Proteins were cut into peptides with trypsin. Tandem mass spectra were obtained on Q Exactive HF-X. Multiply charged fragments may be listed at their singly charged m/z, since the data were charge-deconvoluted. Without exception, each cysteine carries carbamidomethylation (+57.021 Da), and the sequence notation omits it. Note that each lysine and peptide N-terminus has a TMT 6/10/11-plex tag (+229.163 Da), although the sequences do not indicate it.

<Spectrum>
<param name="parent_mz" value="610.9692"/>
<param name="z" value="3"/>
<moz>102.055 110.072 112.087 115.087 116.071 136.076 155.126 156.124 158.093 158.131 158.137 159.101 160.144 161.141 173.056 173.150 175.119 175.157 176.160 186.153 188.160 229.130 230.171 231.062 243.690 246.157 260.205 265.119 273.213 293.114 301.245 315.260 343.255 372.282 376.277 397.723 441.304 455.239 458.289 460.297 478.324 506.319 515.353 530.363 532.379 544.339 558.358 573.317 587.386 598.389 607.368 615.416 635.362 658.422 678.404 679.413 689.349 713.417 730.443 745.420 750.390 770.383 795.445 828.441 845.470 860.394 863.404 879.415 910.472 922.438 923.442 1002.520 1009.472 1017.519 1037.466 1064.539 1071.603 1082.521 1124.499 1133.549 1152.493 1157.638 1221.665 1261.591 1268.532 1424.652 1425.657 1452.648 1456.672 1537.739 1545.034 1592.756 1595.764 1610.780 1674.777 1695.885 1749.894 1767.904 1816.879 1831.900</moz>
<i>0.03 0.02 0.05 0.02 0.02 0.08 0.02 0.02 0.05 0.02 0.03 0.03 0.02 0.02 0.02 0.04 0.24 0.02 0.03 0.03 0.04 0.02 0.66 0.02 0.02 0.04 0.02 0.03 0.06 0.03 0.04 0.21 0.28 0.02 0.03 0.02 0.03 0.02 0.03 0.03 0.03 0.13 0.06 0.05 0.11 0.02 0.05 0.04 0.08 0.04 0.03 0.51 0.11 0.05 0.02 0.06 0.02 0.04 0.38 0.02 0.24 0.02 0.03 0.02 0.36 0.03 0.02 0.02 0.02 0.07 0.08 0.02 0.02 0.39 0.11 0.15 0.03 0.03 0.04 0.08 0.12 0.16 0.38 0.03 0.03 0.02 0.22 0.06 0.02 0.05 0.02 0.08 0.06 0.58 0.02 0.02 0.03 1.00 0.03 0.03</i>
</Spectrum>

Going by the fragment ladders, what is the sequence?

Precursor record: m/z 610.9692 | charge 3+ | neutral mass 1829.886 Da.

y ladder, starting at 19.018 for water plus a proton, read from the C-terminus:
y1 175.119: +156.101 = R
y2 532.379: +357.260 = K(+229.16)
y3 679.413: +147.034 = M(+15.99)
Interval from the last y ion to the full peptide (MH+): 1151.48 = a stretch that the mass alone does not identify

Reading the b ions from the N-terminus, with a proton (1.007) as the start:
b1 343.255: +342.248 = L/I with the terminal +229.16
b2 506.319: +163.064 = Y
b3 635.362: +129.043 = E
b4 750.390: +115.028 = D
b6 922.438: +172.048 = tentatively D + G, order unknown
b7 1037.466: +115.028 = D
b8 1152.493: +115.027 = D
Subtracting water and the last b ion from MH+: 660.39 = a stretch that the mass alone does not identify

What the steps support is LYED[gap 172.048]DDM[Oxidation]KR; they leave the rest open. Any L could be I.

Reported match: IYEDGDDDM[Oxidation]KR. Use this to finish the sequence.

Gap 172.048 -> GD (172.048)
The whole peptide comes to 1829.887 Da, against 1829.886 measured.

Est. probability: 99%
Fragment assignments: 175.119 is y_1; 532.379 is y_2; 679.413 is y_3; 397.723 is y_4 2+; 455.239 is y_5 2+; 343.255 is b_1; 506.319 is b_2; 635.362 is b_3; 750.390 is b_4; 922.438 is b_6; 1037.466 is b_7; 1152.493 is b_8; 158.093 is y_1-NH3; 515.353 is y_2-NH3; 615.416 is y_3-CH4SO; 730.443 is y_4-CH4SO; 845.470 is y_5-CH4SO; 1017.519 is y_7-CH4SO; 1261.591 is y_9-CH4SO; 1424.652 is y_10-CH4SO; 315.260 is a_1; 478.324 is a_2; 607.368 is a_3; 1009.472 is a_7; 1124.499 is a_8; 102.055 is immonium E; 112.087 is immonium R-NH3; 136.076 is immonium Y; 230.171 is cleaved tag